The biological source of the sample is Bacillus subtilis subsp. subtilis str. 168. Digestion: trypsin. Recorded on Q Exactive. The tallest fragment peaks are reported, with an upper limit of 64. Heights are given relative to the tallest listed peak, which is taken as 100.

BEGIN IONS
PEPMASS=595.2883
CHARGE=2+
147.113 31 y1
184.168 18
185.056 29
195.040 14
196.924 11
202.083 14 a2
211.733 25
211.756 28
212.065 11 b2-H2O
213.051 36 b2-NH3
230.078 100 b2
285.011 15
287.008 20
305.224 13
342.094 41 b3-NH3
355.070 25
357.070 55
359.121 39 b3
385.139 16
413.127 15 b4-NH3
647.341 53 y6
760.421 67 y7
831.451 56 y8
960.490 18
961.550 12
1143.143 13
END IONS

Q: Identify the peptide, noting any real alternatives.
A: DNEALNSEAVK
Probability: 99%

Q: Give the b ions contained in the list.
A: b2 and b3.

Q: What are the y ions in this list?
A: y1, y6, y7 and y8.

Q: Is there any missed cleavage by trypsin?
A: There are none.